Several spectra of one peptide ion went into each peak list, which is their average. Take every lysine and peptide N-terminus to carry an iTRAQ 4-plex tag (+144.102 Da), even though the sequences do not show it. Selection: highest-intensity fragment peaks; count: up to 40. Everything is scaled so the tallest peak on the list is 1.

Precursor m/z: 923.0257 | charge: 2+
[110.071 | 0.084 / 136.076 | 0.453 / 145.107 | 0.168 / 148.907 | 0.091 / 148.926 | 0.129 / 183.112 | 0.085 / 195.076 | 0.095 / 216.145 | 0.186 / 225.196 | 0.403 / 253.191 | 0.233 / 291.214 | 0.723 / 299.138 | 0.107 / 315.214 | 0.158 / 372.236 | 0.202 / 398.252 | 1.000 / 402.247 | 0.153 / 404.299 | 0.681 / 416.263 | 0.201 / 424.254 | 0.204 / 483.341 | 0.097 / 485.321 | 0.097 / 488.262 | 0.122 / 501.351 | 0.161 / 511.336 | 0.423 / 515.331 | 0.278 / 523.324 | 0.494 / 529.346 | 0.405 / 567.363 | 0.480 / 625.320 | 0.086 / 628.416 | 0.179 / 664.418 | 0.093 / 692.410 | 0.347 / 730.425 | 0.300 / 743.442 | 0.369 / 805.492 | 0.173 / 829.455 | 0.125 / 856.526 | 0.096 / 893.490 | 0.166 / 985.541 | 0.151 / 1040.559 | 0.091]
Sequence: AVTLYLFYYYLK
Chance of being right: 99%
Modified residues: only the fixed ones | Chemical formula: C89[13C]6H137N15[15N]2O20 | Monoisotopic mass: 1844.0368 Da | Backbone bonds with an ion: 11 of 11 | Order not shown by the fragments: none
What each peak is:
y1 +K: 291.214
y2 +L: 404.299
y3 +Y: 567.363
y4 +Y: 730.425
y5 +Y: 893.490
y6 +F: 1040.559
b1 +A: 216.145
b2 +V: 315.214
b3 +T: 416.263
b4 +L: 529.346
b5 +Y: 692.410
b6 +L: 805.492
b3-H2O: 398.252
b4-H2O: 511.336
a4: 501.351
a5: 664.418
imm. Y: 136.076
whole tag: 145.107

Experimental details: The sample was taken from Plasmodium falciparum. Spectra were acquired by HCD fragmentation.